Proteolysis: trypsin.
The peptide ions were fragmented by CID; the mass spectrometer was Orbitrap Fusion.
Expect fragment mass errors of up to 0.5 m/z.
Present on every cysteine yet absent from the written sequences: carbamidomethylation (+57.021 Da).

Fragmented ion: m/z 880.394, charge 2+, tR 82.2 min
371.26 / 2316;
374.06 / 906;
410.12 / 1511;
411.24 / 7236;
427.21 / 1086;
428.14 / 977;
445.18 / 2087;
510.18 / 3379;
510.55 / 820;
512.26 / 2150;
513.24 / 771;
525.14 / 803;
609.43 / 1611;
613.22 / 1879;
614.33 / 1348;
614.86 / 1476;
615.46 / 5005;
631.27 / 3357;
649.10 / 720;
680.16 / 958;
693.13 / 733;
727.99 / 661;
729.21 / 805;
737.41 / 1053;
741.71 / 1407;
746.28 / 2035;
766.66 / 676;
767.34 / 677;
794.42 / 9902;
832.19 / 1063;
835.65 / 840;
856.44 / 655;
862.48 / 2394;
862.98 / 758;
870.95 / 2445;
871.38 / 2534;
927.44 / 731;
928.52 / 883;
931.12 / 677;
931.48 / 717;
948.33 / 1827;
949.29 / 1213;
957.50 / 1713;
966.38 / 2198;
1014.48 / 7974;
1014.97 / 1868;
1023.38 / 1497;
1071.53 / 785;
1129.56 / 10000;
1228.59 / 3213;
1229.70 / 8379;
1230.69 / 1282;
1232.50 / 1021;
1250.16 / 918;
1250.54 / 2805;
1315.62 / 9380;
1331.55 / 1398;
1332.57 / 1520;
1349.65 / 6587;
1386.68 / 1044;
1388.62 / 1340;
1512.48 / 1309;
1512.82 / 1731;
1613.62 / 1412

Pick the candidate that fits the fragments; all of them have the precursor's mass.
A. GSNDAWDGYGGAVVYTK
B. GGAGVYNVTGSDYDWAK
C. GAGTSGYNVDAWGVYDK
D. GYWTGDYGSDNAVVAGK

(A)

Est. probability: 0.99
Ions assigned: b4 at 374.06 | y3 at 411.24 | b5-H2O at 427.21 | b5 at 445.18 | y4 at 510.18 | y5 at 609.43 | b6-H2O at 613.22 | b6 at 631.27 | b7-NH3 at 729.21 | y7 at 737.41 | b7 at 746.28 | y8 at 794.42 | p-H2O²⁺ at 871.38 | b9-H2O at 948.33 | b9-H2O iso1 at 949.29 | y9 at 957.50 | b9 at 966.38 | y10 at 1014.48 | b10 at 1023.38 | y11 at 1129.56 | b13-H2O at 1232.50 | b13 at 1250.54 | y12 at 1315.62 | b14-H2O at 1331.55 | b14-NH3 at 1332.57 | b14 at 1349.65 | y13 at 1386.68 | b16 at 1613.62